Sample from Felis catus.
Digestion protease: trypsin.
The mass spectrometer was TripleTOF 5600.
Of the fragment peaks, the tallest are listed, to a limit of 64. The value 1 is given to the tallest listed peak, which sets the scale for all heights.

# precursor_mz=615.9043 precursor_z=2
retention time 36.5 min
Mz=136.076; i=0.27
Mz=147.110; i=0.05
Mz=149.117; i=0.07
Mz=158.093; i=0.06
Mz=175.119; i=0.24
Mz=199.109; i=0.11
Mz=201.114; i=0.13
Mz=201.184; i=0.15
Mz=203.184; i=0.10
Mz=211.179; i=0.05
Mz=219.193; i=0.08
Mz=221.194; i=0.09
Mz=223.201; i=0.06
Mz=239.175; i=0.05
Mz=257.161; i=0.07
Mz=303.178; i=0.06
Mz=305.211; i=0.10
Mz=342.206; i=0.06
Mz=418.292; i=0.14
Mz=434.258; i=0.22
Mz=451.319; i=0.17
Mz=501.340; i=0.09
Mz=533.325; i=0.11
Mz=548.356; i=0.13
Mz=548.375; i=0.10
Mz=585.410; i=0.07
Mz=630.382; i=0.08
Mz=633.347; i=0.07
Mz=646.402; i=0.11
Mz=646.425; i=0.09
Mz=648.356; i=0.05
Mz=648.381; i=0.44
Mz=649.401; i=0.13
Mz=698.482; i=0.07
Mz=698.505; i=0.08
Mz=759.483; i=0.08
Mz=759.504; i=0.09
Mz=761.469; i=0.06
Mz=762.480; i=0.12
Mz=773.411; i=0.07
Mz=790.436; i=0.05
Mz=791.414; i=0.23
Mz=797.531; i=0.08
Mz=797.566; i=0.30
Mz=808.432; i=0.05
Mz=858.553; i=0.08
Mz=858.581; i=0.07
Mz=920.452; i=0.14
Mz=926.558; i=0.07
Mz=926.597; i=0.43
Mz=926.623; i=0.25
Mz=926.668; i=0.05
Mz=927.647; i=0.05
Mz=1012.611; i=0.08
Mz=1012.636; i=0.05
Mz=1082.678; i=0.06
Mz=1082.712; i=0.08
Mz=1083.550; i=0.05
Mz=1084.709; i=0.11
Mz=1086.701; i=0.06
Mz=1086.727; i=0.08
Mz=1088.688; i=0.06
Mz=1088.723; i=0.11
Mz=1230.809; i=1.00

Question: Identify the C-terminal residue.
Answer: R, that is, arginine.

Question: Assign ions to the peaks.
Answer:
- 175.119: y_1
- 585.410: y_5
- 698.482: y_6
- 797.566: y_7
- 434.258: b_1
- 533.325: b_2
- 646.402: b_3
- 759.483: b_4
- 858.553: b_5
- 158.093: y_1-NH3
- 257.161: y_2-NH3
- 1230.809: precursor
- 305.211: cleaved tag

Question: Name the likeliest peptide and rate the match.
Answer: (+304.21)-EVLIVVVR
Est. probability: 99%

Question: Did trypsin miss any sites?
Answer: Zero missed sites.